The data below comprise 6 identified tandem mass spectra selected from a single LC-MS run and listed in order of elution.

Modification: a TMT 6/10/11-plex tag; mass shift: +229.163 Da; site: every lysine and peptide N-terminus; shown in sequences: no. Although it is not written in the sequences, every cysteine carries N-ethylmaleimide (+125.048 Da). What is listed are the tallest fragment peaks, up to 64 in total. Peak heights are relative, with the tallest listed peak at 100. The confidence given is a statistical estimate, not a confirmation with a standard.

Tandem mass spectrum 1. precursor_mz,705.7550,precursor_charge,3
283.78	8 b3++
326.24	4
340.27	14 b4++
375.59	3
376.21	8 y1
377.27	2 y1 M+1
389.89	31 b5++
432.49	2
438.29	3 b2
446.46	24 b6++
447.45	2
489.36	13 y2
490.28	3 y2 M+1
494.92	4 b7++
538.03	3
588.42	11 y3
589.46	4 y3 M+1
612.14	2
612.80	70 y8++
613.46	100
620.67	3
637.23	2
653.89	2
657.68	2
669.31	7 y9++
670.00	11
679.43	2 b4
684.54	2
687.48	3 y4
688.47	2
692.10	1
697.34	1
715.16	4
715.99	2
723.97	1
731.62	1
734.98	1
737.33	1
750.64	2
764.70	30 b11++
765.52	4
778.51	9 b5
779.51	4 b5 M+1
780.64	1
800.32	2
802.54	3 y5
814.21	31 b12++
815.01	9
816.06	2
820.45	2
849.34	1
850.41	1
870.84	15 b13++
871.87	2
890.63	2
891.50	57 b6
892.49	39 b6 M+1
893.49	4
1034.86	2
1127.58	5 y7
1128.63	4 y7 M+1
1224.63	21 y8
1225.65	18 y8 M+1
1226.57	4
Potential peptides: {"AHQLVLPPCDVVIK": 0.99}
Modified residues: only the fixed ones
Matched intensity: 70%
Order taken from the database: A1-H2, P8-C9

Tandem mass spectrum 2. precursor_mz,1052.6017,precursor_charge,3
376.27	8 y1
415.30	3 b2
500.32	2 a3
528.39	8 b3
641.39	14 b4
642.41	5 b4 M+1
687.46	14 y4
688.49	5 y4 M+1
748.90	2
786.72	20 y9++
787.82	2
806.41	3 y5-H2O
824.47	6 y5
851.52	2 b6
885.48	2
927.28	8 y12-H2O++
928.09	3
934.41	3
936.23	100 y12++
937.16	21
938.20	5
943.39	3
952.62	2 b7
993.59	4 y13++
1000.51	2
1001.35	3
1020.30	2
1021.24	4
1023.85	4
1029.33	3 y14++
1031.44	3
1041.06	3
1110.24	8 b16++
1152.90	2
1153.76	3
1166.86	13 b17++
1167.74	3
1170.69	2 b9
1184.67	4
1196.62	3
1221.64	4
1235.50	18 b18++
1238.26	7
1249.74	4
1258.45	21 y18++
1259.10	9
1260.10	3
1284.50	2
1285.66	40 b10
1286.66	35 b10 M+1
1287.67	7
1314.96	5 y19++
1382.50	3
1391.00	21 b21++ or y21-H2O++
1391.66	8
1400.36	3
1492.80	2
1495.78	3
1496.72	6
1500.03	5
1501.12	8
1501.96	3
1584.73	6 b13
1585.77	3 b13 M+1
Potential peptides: {"QGLLPLTFADPSDYNKIHPVDK": 0.99}
Modified residues: only the fixed ones
Matched intensity: 71%
Organism: Mus musculus
Order taken from the database: Q1-G2, P5-L6, P11-D13, Y14-K16, P19-D21

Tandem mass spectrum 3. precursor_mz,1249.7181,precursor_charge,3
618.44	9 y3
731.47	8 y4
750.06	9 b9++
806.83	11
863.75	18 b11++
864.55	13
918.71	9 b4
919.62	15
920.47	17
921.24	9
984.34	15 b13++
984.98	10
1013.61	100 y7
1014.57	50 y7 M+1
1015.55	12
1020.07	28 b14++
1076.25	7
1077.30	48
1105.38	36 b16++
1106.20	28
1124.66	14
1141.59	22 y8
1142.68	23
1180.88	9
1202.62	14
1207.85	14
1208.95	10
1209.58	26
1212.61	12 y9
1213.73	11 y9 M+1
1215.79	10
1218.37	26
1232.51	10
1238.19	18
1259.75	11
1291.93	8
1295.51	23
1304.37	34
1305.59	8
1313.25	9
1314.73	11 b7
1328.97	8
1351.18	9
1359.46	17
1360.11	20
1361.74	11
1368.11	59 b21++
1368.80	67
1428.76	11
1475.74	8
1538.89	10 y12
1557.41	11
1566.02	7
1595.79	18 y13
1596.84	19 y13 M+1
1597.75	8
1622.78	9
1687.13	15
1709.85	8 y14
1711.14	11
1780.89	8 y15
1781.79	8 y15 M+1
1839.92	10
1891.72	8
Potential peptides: {"FIAKPCAIALNIQANGPQTAQPNAILEK": 0.99}
Modified residues: only the fixed ones
Matched intensity: 41%
Organism: Mus musculus
Order taken from the database: F1-K4, P5-A7, I8-A9, L10-N11, I12-Q13, P17-T19, P22-A24, L26-K28

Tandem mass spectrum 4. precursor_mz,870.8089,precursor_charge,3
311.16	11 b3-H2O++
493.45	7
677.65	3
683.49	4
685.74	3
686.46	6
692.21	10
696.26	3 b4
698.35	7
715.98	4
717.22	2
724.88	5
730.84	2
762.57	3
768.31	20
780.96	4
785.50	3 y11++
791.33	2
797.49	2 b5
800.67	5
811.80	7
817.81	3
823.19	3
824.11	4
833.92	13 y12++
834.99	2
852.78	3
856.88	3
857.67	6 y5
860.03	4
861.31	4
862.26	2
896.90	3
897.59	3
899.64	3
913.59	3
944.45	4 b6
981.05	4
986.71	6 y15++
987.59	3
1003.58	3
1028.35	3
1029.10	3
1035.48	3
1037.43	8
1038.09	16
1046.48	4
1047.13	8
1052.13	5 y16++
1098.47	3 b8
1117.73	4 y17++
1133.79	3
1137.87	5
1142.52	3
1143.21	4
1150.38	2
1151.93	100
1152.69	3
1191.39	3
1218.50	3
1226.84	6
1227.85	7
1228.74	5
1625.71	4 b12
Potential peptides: {"FMMGTFPGCLADQIVLKR": 0.90}
Modified residues: only the fixed ones
Matched intensity: 16%
Organism: Mus musculus
Order taken from the database: C9-D12, I14-R18

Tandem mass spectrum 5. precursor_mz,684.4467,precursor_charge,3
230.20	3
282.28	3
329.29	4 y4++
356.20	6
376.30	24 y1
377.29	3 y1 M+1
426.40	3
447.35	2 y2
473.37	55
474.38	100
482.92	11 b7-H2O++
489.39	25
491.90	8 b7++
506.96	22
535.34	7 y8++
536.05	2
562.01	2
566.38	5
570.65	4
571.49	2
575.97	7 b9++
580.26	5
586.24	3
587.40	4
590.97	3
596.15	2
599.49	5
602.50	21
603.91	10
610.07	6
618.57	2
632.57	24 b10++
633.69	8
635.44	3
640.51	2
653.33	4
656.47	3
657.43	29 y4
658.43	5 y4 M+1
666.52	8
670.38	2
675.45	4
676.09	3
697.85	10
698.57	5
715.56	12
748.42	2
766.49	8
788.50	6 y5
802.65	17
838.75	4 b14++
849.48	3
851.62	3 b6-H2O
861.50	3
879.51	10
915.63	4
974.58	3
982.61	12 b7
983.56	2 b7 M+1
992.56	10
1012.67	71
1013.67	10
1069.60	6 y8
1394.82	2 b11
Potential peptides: {"AIIIQTLPALMPLAK": 0.90}
Modified residues: only the fixed ones
Matched intensity: 24%
Organism: Mus musculus
Order taken from the database: A1-L7, P8-A9, P12-L13

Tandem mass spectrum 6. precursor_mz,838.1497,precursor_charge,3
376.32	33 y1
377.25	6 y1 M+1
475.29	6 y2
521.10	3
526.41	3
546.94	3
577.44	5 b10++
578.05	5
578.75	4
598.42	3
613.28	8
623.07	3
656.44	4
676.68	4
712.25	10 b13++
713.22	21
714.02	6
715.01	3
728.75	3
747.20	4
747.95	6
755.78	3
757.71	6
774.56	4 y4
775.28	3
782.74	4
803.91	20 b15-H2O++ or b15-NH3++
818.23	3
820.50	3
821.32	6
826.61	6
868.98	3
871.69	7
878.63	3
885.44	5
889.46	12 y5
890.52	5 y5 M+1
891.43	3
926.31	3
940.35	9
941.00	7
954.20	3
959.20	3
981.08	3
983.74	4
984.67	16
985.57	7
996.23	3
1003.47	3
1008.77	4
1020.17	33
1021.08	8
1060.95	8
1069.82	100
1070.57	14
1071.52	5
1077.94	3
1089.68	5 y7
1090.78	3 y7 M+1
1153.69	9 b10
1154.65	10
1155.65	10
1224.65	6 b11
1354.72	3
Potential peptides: {"IGIASQALGIAQASLDCAVK": 0.90}
Modified residues: only the fixed ones
Matched intensity: 24%
Organism: Mus musculus
Order taken from the database: I1-I10, Q12-A13, S14-L15, C17-A18

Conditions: Sample: Mus musculus. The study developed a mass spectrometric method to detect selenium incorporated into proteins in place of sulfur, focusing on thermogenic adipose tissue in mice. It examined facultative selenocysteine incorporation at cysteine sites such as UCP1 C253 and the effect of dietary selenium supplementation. The protein sample was treated with trypsin for digestion. Mass spectrometer: LTQ Orbitrap Velos. Fragmentation method: CID. MS2 resolution: low (0.5 m/z tolerance).